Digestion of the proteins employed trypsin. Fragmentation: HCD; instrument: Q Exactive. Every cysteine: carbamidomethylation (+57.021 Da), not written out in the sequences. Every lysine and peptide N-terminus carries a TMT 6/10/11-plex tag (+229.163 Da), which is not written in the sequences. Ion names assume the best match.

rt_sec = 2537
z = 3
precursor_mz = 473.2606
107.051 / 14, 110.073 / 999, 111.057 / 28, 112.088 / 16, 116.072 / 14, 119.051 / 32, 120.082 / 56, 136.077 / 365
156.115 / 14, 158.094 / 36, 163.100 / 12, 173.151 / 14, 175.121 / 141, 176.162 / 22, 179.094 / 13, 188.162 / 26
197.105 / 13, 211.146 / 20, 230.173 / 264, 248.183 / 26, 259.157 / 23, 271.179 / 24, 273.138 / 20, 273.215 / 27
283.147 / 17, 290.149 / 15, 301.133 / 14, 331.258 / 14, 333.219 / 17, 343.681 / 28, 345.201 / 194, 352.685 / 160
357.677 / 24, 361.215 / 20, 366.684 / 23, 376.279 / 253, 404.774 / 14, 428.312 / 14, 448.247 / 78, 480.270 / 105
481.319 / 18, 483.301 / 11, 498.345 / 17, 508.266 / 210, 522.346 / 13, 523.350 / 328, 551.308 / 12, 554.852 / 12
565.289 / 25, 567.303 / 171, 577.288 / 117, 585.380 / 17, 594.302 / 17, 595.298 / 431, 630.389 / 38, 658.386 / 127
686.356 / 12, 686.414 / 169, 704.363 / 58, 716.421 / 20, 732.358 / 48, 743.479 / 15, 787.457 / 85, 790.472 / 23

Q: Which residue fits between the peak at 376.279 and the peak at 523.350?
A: The spacing of 147.071 matches phenylalanine (F), whose residue mass is 147.068.

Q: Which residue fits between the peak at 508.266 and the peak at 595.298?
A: Measured gap 87.032 versus residue mass 87.032: a match to serine (S).

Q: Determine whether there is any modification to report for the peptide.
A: The answer is no.

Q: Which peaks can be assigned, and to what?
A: {"y1": 376.279, "y2": 523.350, "y3": 686.414, "b1": 345.201, "b2": 508.266, "b3": 595.298, "b4": 732.358, "b4++": 366.684, "b3-H2O": 577.288, "b4-H2O++": 357.677, "a2": 480.270, "a3": 567.303, "a4": 704.363, "int HY-CO": 273.138, "int HY": 301.133, "immonium H": 110.073, "immonium F": 120.082, "immonium Y": 136.077, "whole tag": 230.173}

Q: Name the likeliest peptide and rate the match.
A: DYSHYFK, probability 99%

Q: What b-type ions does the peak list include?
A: b1, b2, b3 and b4.

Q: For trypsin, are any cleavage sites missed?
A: The peptide contains none.